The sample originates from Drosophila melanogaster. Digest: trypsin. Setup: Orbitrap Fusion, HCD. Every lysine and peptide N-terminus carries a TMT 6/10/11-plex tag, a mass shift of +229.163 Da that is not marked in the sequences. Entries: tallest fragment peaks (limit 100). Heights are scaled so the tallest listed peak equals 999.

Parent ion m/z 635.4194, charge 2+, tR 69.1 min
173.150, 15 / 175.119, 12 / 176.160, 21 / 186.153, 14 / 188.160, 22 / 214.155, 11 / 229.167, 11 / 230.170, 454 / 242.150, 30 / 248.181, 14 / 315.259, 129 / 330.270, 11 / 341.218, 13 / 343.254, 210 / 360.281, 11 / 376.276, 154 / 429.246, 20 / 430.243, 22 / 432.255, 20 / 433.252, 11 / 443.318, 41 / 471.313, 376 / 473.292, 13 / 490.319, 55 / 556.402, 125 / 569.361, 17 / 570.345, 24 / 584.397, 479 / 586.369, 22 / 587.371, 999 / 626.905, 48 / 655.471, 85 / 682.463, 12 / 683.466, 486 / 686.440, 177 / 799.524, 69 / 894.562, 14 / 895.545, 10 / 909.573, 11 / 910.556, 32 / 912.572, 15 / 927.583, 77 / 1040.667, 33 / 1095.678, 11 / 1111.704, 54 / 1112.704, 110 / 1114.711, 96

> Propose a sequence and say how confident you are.
LQLVPNK - 0.99

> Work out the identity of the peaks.
- y1, 376.276
- y2, 490.319
- y3, 587.371
- y4, 686.440
- y5, 799.524
- y6, 927.583
- b1, 343.254
- b2, 471.313
- b3, 584.397
- b4, 683.466
- b6, 894.562
- y2-17, 473.292
- y3-18, 569.361
- y3-17, 570.345
- y6-17, 910.556
- a1, 315.259
- a2, 443.318
- a3, 556.402
- a4, 655.471
- precursor-17^2+, 626.905
- int(QL-28), 214.155
- int(QL), 242.150
- int(QLV), 341.218
- cleaved tag, 230.170